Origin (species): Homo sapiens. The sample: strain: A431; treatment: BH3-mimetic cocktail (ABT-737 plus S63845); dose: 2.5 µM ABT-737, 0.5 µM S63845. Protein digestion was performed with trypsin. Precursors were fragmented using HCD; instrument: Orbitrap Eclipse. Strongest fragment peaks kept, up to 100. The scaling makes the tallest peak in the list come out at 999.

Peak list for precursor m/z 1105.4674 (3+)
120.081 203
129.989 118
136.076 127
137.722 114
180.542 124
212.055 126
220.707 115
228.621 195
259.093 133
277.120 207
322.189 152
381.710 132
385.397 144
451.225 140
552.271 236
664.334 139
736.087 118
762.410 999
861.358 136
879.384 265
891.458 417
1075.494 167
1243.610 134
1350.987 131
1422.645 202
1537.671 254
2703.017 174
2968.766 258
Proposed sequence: FEEESKEPVADEEEEDSDDDVEPITEFR (confidence 0.90)
Error: +0.3 ppm; Bonds covered: 10 of 27; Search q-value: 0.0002; Taxon: Homo sapiens; Precursor neutral mass: 3313.380 Da
Fragment assignments:
y(2) 322.189
y(3) 451.225
y(4) 552.271
y(6) 762.410
y(6)++ 381.710
y(7) 891.458
y(12) 1422.645
y(13) 1537.671
b(2) 277.120
b(7) 879.384
b(9) 1075.494
b(7)-H2O 861.358
int(EE) 259.093
Imm-F 120.081